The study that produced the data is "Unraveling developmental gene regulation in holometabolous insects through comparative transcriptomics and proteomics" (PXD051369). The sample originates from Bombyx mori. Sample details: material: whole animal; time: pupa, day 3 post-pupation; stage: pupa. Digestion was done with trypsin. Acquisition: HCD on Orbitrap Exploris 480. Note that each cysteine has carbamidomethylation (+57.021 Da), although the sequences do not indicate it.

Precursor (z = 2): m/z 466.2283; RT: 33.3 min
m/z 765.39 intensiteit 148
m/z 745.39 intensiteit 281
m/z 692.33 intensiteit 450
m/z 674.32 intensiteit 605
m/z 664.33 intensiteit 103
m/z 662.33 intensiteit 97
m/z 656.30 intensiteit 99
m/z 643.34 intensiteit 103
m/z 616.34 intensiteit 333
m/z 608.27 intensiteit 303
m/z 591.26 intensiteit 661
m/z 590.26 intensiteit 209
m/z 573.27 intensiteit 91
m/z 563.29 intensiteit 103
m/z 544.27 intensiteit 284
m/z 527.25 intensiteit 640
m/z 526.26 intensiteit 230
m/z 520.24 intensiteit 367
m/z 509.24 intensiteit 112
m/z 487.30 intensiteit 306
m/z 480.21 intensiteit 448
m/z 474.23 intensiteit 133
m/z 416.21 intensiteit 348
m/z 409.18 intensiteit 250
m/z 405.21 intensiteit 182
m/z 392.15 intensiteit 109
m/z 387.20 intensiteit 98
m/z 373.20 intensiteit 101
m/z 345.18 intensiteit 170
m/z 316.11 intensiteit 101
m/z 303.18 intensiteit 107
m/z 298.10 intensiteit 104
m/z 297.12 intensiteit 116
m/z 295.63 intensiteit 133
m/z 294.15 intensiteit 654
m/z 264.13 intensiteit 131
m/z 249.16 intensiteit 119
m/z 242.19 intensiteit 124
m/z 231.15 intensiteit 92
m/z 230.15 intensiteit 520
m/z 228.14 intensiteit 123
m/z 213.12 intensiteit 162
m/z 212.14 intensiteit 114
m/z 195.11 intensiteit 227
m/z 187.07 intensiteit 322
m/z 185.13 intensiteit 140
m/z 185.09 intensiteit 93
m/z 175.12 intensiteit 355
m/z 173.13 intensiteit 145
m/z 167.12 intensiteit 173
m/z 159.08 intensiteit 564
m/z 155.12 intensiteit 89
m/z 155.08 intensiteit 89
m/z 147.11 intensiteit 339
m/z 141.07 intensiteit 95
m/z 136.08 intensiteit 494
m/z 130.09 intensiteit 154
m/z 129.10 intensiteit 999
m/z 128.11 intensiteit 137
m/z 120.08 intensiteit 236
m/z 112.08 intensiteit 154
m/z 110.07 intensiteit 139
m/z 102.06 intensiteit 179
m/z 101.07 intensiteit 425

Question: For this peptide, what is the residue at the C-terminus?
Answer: R (arginine).

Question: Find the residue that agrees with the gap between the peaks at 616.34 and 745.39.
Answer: The gap amounts to 129.05; the matching residue is glutamate (E) at residue mass 129.04.

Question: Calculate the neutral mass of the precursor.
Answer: Applying (m/z − 1.00728) × 2 yields 930.442 Da.

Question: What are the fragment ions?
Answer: 175.12 [y(1) +R], 303.18 [y(2) +Q], 487.30 [y(4) +AL], 616.34 [y(5) +E], 745.39 [y(6) +E], 373.20 [y(6)++], 187.07 [b(2) +DA], 316.11 [b(3) +E], 298.10 [b(3)-H2O], 159.08 [a(2)], 101.07 [imm. Q], 102.06 [imm. E]

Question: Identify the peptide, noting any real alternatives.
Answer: DAEEALQR (95%)

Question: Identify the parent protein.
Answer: Cytoplasmic dynein 1 intermediate chain (101741734, A0A8R2LX95), residues 33 to 40.

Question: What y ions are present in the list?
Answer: y1, y2, y4, y5 and y6.

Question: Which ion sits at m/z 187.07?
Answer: m/z 187.07 is b(2): the first 2 residues (DA), charge 1+.

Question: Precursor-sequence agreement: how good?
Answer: m/z calculated: 466.2276. Resulting error: +1.5 ppm.